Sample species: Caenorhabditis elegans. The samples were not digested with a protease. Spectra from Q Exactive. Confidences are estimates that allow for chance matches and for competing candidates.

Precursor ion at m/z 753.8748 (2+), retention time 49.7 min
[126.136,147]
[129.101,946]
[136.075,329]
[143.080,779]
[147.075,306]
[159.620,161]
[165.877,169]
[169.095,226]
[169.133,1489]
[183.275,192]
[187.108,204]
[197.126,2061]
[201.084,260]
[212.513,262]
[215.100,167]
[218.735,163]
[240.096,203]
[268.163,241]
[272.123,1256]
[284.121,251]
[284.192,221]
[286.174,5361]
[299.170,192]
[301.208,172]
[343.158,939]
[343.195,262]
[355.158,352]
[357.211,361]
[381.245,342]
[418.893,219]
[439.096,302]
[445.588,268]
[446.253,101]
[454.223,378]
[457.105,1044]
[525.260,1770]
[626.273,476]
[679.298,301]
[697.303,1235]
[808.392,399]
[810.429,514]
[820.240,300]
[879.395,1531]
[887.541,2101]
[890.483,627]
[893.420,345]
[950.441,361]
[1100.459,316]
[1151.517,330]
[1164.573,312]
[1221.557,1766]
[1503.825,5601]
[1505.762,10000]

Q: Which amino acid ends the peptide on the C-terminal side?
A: It is alanine (A).

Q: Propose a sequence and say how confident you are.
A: AAEAPADAPVEQAPVA (99%)

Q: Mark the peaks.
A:
ion	m/z
y3	286.174
y4	357.211
y8	810.429
y12	1164.573
b2	143.080
b3	272.123
b4	343.158
b7	626.273
b8	697.303
b10	893.420
b13	1221.557
y3-H2O	268.163
b8-H2O	679.298
int(PAD)	284.121
int(APAD)	355.158
int(PVEQ)	454.223
int(PVEQA)	525.260

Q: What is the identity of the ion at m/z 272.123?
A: m/z 272.123 is labelled b3, which refers to the first 3 residues (AAE), charge 1+.